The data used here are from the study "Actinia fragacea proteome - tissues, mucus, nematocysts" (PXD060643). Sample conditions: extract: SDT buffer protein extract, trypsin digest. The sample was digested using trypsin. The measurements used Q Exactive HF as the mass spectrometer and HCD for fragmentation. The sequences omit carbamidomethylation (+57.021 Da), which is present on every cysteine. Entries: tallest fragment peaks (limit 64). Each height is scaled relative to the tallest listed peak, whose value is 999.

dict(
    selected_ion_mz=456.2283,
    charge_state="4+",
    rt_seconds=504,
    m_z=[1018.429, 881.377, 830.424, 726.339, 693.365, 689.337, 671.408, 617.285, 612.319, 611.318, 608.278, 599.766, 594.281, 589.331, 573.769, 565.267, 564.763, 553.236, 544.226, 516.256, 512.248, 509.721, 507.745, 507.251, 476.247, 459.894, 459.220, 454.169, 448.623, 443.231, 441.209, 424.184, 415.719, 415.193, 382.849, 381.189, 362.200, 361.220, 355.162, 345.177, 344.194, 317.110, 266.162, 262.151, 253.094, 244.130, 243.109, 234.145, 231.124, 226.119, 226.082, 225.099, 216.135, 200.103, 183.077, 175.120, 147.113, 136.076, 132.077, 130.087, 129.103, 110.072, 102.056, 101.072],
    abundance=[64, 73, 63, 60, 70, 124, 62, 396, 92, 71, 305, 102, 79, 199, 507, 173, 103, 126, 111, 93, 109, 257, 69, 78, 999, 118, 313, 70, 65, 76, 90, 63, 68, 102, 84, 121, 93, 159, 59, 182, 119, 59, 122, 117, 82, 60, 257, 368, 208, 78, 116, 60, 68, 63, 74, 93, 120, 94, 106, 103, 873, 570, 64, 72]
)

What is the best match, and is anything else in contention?
  KHDVNVHSNDSINQSK (firm)

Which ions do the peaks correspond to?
[(147.113, "y1+"), (234.145, "y2+"), (362.200, "y3+"), (476.247, "y4+"), (589.331, "y5+"), (565.267, "y10++"), (266.162, "b2+"), (381.189, "b3+"), (693.365, "b6+"), (830.424, "b7+"), (415.719, "b7++"), (516.256, "b9++"), (573.769, "b10++"), (382.849, "b10+++"), (617.285, "b11++"), (129.103, "y1-H2O+"), (130.087, "y1-NH3+"), (216.135, "y2-H2O+"), (344.194, "y3-H2O+"), (345.177, "y3-NH3+"), (459.220, "y4-NH3+"), (507.251, "b9-H2O++"), (507.745, "b9-NH3++"), (564.763, "b10-H2O++"), (608.278, "b11-H2O++"), (225.099, "HS internal"), (243.109, "NQ internal"), (253.094, "HD internal"), (317.110, "SND internal"), (454.169, "HSND internal"), (101.072, "imm(Q)"), (110.072, "imm(H)")]

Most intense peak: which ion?
m/z 476.247 is y4+: the last 4 residues (NQSK), charge 1+.